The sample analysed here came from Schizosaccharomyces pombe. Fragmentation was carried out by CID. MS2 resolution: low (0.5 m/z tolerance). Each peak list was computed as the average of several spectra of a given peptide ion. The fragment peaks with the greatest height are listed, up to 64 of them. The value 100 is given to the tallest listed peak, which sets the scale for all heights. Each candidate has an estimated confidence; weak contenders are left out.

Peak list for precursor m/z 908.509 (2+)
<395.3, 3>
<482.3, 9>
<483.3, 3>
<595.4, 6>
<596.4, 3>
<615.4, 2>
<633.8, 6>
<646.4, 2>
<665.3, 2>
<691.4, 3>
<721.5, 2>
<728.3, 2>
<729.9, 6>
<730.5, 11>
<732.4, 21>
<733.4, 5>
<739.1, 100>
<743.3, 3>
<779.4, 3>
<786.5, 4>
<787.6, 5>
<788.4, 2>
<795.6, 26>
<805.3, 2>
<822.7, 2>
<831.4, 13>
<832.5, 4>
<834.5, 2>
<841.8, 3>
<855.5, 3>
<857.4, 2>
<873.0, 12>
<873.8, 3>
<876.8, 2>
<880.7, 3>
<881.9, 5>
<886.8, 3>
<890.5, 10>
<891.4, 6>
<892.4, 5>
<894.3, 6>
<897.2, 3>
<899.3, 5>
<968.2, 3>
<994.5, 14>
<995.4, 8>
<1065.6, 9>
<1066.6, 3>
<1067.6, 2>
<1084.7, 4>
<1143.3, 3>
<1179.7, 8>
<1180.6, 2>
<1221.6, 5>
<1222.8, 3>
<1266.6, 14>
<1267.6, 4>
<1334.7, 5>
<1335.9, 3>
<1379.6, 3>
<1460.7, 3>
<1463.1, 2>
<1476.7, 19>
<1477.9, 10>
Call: LLLPISNAYVHLSGYR [near certain]
Molecular formula: C85H134N22O22
Calculated mass: 1815.0043 Da
Matched intensity: 65%
Cleavages seen: 12 of 15
From protein: Cytochrome b-c1 complex subunit 7 (qcr7, O74533)
Organism: Schizosaccharomyces pombe
Residues whose order the peaks leave open: G14-R16
Annotation:
ion	m/z
y3	395.3
y4	482.3
y4+i	483.3
y5	595.4
y5+i	596.4
y11^2	633.8
y6	732.4
y13^2	739.1
y14^2	795.6
b8	822.7
y7	831.4
y7+i	832.5
y8	994.5
y8+i	995.4
y9	1065.6
b10	1084.7
y10	1179.7
y10+i	1180.6
b11	1221.6
y11	1266.6
y11+i	1267.6
b12	1334.7
y12	1379.6
b14-H2O	1460.7
y13	1476.7